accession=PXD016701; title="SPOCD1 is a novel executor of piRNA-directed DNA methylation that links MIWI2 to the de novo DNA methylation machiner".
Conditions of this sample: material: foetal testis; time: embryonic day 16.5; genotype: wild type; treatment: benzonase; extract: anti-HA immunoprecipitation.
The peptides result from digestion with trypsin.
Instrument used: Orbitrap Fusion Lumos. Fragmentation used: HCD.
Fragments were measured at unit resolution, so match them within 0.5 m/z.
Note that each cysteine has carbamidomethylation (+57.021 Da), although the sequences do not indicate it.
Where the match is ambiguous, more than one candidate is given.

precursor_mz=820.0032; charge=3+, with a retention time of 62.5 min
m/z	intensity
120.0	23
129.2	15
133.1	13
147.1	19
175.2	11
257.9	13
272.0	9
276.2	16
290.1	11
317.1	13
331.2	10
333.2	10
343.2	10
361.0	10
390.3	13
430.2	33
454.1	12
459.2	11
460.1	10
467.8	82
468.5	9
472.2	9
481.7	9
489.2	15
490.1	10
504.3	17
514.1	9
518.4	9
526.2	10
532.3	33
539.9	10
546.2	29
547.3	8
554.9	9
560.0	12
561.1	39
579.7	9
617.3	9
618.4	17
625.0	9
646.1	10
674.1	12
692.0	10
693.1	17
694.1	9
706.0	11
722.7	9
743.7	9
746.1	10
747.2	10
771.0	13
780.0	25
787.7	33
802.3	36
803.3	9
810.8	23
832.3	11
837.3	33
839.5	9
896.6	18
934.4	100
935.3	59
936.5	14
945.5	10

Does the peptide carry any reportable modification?
No.

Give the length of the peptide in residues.
It has 22 residues.

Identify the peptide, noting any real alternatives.
* AGFQGERCEAECEPGSFGPGCR, probability 99%

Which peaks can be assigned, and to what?
y1 at 175.2, y4 at 489.2, y5 at 546.2, y6 at 693.1, y8 at 837.3, y9 at 934.4, y9²⁺ at 467.8, y10²⁺ at 532.3, b2 at 129.2, b3 at 276.2, b7 at 746.1, b9²⁺ at 518.4, b11²⁺ at 618.4, y2-H2O at 317.1, y4-NH3 at 472.2, b14-H2O²⁺ at 802.3, imm F at 120.0, y5 13C at 547.3, y6 13C at 694.1, y9 13C at 935.3

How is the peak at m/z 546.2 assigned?
The ion observed at m/z 546.2 is y5. It represents the last 5 residues (GPGCR), charge 1+.

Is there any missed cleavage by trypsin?
Cleavage did not occur after R7; the total is 1.

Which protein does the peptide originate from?
Multiple epidermal growth factor-like domains protein 6 (Megf6, Q80V70), residues 677 to 698.

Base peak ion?
m/z 934.4: y9, the last 9 residues (PGSFGPGCR), charge 1+.